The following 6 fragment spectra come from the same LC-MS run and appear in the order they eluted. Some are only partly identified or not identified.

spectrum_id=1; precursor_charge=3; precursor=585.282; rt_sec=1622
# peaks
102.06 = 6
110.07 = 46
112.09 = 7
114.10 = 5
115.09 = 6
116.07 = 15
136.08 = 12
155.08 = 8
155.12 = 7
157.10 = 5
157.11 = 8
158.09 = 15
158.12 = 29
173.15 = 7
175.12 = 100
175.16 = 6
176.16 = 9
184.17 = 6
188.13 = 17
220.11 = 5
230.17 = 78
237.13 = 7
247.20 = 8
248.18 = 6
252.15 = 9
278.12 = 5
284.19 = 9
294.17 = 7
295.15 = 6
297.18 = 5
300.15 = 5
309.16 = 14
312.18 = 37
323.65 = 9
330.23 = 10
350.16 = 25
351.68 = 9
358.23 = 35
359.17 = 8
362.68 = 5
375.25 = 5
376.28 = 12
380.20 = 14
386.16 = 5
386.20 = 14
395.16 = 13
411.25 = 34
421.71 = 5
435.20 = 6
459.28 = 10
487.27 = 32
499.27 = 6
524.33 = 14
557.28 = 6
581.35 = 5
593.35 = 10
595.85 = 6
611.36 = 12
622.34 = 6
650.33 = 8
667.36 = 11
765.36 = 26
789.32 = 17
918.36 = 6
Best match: unassigned

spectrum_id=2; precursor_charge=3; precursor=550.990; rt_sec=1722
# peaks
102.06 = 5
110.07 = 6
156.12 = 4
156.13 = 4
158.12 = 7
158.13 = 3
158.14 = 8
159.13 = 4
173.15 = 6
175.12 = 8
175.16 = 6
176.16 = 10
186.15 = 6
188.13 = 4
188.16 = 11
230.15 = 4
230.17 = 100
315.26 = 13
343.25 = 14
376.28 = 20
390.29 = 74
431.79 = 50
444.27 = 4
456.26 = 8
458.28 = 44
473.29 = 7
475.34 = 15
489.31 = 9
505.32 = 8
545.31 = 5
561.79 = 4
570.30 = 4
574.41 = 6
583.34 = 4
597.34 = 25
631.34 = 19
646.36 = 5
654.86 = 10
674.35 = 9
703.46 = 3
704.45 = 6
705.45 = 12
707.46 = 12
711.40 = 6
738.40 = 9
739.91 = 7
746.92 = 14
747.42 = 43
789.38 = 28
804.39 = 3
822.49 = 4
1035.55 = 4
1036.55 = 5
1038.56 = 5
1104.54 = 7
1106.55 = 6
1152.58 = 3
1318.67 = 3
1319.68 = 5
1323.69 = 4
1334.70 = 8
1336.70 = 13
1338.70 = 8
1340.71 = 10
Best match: none found

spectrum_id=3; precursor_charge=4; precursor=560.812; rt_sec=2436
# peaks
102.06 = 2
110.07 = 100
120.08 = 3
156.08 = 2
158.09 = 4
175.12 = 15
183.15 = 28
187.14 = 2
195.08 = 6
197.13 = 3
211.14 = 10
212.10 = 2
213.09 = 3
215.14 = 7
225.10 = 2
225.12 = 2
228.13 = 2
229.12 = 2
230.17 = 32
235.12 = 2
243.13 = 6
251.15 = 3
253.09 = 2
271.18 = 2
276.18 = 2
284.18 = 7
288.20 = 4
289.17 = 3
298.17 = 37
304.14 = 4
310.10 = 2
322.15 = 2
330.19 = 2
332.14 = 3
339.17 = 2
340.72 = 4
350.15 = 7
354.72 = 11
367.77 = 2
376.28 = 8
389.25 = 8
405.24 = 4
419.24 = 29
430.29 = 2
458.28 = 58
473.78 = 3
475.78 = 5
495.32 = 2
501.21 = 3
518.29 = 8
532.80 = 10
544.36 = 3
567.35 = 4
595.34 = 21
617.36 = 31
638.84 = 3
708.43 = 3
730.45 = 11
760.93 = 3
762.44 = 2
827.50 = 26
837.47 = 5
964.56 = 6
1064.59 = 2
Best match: [TMT6plex]-K[Succinyl]HLEINPDHPIVETLR [fairly high]
Modified residues: a TMT 6/10/11-plex tag on the N-terminus and succinylation on K1
Molecular formula: C97[13C]4H163N26[15N]O30
Calculated mass: 2239.2164 Da
Explained intensity: 89%
Annotated peaks:
m/z 175.12: y1+
m/z 288.20: y2+
m/z 389.25: y3+
m/z 518.29: y4+
m/z 617.36: y5+
m/z 730.45: y6+
m/z 827.50: y7+
m/z 964.56: y8+
m/z 458.28: b1+
m/z 595.34: b2+
m/z 298.17: b2++
m/z 708.43: b3+
m/z 354.72: b3++
m/z 837.47: b4+
m/z 419.24: b4++
m/z 475.78: b5++
m/z 1064.59: b6+
m/z 532.80: b6++
m/z 638.84: b8++
m/z 158.09: y1-NH3+
m/z 271.18: y2-NH3+
m/z 473.78: y8-H2O++
m/z 289.17: b2-H2O++
m/z 430.29: a1+
m/z 567.35: a2+
m/z 183.15: internal PI-CO
m/z 187.14: internal TL-CO
m/z 197.13: internal TL-H2O
m/z 211.14: internal PI
m/z 212.10: internal NP
m/z 213.09: internal PD
m/z 215.14: internal TL
m/z 225.10: internal DH-CO
m/z 225.12: internal LE-H2O
m/z 228.13: internal IN
m/z 229.12: internal VE
m/z 235.12: internal HP
m/z 243.13: internal LE
m/z 251.15: internal HL
m/z 253.09: internal DH
m/z 350.15: internal PDH
m/z 102.06: imm E
m/z 110.07: imm H
m/z 230.17: tag ion

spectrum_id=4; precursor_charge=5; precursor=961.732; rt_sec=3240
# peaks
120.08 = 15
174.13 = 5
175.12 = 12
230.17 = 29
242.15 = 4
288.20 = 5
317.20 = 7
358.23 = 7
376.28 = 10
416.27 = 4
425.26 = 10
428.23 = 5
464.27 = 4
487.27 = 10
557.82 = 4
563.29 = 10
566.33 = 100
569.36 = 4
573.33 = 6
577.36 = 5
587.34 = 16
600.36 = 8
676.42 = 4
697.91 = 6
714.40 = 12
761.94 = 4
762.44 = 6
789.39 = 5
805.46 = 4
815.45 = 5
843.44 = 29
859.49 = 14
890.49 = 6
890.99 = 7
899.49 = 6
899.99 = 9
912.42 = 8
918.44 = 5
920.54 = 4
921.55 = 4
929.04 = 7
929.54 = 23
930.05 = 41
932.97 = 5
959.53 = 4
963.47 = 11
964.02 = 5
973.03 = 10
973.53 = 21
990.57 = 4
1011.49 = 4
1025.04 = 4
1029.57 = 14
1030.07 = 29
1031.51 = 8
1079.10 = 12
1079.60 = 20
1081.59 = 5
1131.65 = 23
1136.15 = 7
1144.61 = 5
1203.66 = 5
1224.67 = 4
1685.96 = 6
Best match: [TMT6plex]-QELNEPPK[TMT6plex]QSTSFLVLQEILESDGK[TMT6plex]GDPNK[TMT6plex]PSGFR isolated at M+3 [fairly high]
Modified residues: a TMT 6/10/11-plex tag on the N-terminus, a TMT 6/10/11-plex tag on K8, a TMT 6/10/11-plex tag on K25 and a TMT 6/10/11-plex tag on K30
Molecular formula: C202[13C]16H350N50[15N]4O66
Calculated mass: 4800.6109 Da
Explained intensity: 68%
Annotated peaks:
m/z 175.12: y1+
m/z 563.29: y5+
m/z 1131.65: y8+
m/z 566.33: y8++
m/z 859.49: y12++
m/z 573.33: y12+++
m/z 1025.04: y15++
m/z 1081.59: y16++
m/z 358.23: b1+
m/z 487.27: b2+
m/z 600.36: b3+
m/z 714.40: b4+
m/z 843.44: b5+
m/z 697.91: b8++
m/z 761.94: b9++
m/z 805.46: b10++
m/z 899.49: b12++
m/z 973.03: b13++
m/z 1029.57: b14++
m/z 1079.10: b15++
m/z 557.82: y8-NH3++
m/z 890.49: b12-H2O++
m/z 964.02: b13-H2O++
m/z 815.45: a5+
m/z 242.15: internal LQ
m/z 569.36: internal PNK[TMT6plex]
m/z 587.34: internal DGK[TMT6plex]G
m/z 120.08: imm F
m/z 230.17: tag ion
m/z 762.44: b9++ iso1
m/z 890.99: b12-H2O++ iso1
m/z 899.99: b12++ iso1
m/z 973.53: b13++ iso1
m/z 1030.07: b14++ iso1
m/z 1079.60: b15++ iso1

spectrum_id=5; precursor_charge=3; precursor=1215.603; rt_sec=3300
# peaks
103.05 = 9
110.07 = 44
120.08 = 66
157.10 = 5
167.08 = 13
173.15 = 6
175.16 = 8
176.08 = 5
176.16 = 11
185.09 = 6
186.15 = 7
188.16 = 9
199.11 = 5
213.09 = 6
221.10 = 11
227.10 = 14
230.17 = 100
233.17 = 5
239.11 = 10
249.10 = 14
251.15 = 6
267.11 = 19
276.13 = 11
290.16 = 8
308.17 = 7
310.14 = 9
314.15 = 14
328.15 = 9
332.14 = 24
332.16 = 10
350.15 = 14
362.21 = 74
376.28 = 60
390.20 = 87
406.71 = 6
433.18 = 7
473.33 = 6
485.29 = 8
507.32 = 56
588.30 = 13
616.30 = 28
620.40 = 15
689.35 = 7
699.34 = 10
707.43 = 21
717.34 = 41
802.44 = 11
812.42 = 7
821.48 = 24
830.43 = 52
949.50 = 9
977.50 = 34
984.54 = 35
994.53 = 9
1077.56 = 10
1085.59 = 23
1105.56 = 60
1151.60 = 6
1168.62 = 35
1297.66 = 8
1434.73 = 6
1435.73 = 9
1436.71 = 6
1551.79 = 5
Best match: [TMT6plex]-C[Carbamidomethyl]PETLFQPSFIGM[Oxidation]ESAGIHET[Dehydrated]TYNSIMK[TMT6plex] [fairly high]
Modified residues: a TMT 6/10/11-plex tag on the N-terminus, carbamidomethylation on C1, oxidation on M13, dehydration on T21 and a TMT 6/10/11-plex tag on K28
Molecular formula: C156[13C]8H252N36[15N]2O49S3
Calculated mass: 3643.7767 Da
Explained intensity: 91%
Annotated peaks:
m/z 376.28: y1+
m/z 507.32: y2+
m/z 620.40: y3+
m/z 707.43: y4+
m/z 821.48: y5+
m/z 984.54: y6+
m/z 1085.59: y7+
m/z 1168.62: y8+
m/z 1297.66: y9+
m/z 1434.73: y10+
m/z 390.20: b1+
m/z 616.30: b3+
m/z 717.34: b4+
m/z 830.43: b5+
m/z 977.50: b6+
m/z 1105.56: b7+
m/z 1436.71: b10+
m/z 1151.60: y8-NH3+
m/z 699.34: b4-H2O+
m/z 812.42: b5-H2O+
m/z 362.21: a1+
m/z 588.30: a3+
m/z 689.35: a4+
m/z 802.44: a5+
m/z 949.50: a6+
m/z 1077.56: a7+
m/z 157.10: internal PS-CO
m/z 167.08: internal PS-H2O
m/z 185.09: internal PS
m/z 199.11: internal PE-CO
m/z 213.09: internal ET[Dehydrated]
m/z 227.10: internal PE
m/z 239.11: internal HE-CO
m/z 249.10: internal HE-H2O
m/z 251.15: internal IH
m/z 267.11: internal HE
m/z 276.13: internal FQ
m/z 308.17: internal GIH
m/z 310.14: internal PET-H2O
m/z 314.15: internal PSF-H2O
m/z 328.15: internal PET
m/z 332.14: internal HET[Dehydrated]-H2O
m/z 332.16: internal PSF
m/z 350.15: internal HET[Dehydrated]
m/z 110.07: imm H
m/z 120.08: imm F
m/z 230.17: tag ion
m/z 1435.73: y10+ iso1

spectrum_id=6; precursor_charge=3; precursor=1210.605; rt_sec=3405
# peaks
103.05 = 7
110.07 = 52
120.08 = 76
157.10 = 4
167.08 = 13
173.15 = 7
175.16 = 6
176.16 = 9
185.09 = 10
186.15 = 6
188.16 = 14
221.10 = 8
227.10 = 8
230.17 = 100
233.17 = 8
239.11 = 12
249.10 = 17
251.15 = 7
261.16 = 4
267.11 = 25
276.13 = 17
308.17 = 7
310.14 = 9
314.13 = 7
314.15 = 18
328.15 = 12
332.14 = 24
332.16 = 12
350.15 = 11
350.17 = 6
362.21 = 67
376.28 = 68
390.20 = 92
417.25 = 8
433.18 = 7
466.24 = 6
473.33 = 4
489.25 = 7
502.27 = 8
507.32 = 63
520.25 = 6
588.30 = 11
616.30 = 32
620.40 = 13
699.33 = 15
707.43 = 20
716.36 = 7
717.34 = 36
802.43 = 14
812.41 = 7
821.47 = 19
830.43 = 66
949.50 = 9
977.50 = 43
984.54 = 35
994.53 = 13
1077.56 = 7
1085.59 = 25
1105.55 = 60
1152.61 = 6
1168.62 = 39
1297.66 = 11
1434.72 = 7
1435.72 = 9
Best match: no confident match

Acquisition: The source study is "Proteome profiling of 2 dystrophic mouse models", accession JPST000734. organism=Mus musculus. Sample conditions: strain: C57BL/6 background; material: tibialis anterior muscle; health: mixed: healthy and Duchenne muscular dystrophy models; time: 16 weeks of age; multiplexed genotypes: wild type, mdx, mdx52 (3 mice each); fraction: IEF fraction 62. Protein digestion was performed with trypsin. The fragmentation method was HCD, and the measurements were made on Q Exactive.